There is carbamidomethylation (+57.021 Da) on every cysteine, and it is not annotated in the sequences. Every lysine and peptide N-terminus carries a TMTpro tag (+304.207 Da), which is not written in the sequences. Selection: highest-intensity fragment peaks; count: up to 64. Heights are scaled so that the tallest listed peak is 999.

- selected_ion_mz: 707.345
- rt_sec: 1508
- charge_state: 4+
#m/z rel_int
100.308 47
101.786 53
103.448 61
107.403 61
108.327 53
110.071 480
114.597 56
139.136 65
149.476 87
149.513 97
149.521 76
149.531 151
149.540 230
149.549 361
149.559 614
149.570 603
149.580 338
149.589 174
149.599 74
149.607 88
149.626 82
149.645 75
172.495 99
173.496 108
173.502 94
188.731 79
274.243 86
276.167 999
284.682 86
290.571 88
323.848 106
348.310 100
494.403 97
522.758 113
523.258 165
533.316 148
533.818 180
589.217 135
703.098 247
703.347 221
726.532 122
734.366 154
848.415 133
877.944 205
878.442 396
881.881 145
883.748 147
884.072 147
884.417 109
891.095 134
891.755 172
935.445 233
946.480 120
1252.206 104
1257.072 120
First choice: QGEDNSHTQDTEDLEKDTR
Conf.: probable
Mods: only the fixed ones
Matched intensity: 37%
Cleavages seen: 6 of 18
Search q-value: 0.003
Stretches of unproven order: Q1-D4, T8-D13, L14-D17, T18-R19
Assigned peaks:
110.07 Imm-H
276.17 y2
533.32 y6 2+
533.82 y6 2+ iso1
703.10 precursor-NH3 4+
703.35 precursor-NH3 4+ iso1
734.37 b4
848.42 b5
877.94 y12 2+
878.44 y12 2+ iso1
935.45 b6
946.48 y13 2+

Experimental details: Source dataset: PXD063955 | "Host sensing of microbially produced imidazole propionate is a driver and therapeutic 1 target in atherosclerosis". Taxonomy: Mus musculus. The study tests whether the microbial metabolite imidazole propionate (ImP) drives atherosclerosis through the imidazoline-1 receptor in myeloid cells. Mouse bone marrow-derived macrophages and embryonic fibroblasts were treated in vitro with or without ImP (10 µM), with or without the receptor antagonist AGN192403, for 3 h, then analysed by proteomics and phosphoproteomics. Cells lysed in 2% SDS/TCEP buffer with protease and phosphatase inhibitors, boiled, clarified; protein digested and analysed by LC-MS/MS on an Orbitrap Fusion, likely isobaric-labelled multiplexes with peptide fractions. Digestion: trypsin. Fragmentation: HCD; instrument: Orbitrap Fusion.